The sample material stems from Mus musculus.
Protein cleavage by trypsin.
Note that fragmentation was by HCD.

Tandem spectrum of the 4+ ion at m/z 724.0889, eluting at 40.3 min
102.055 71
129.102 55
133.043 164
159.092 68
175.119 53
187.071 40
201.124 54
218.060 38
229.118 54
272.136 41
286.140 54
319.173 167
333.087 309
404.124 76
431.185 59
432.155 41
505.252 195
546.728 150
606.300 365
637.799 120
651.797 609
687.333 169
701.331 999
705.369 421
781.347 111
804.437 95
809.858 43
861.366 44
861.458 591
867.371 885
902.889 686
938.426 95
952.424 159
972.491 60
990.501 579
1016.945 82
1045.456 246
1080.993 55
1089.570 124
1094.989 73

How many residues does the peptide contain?
The peptide has 27 residues.

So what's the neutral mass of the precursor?
Evaluating 4 × (m/z − 1.00728) gives 2892.326 Da.

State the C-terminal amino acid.
R = arginine.

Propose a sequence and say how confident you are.
RDTC(+57.02)RGDSGSPLVC(+57.02)GDAVEGVVTWGSR
Conf.: confident

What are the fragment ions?
b13++ 701.331
b16++ 867.371
b17++ 902.889
b12++ 651.797
y8+ 861.458
y9+ 990.501
y6+ 705.369
y5+ 606.300
internal C(+57.02)GD 333.087
b20++ 1045.456
y4+ 505.252
y3+ 319.173
imm. C(cam) 133.043
b18++ 952.424
b10++ 546.728
y10+ 1089.570
b14++ 781.347
y7+ 804.437
b19++ 1016.945
internal C(+57.02)GDA 404.124
b21++ 1094.989
imm. E 102.055
imm. W 159.092
y9-H2O+ 972.491
b7++ 431.185
internal DAV 286.140
internal VE 229.118
internal VT 201.124
y1+ 175.119
b7+ 861.366
b15++ 809.858
b2+ 272.136
internal VC(+57.02)GD 432.155
internal DA 187.071
internal C(+57.02)G 218.060

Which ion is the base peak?
At m/z 701.331 the ion is b13++, which denotes the first 13 residues (RDTCRGDSGSPLV), charge 2+.

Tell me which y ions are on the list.
y1, y3, y4, y5, y6, y7, y8, y9 and y10.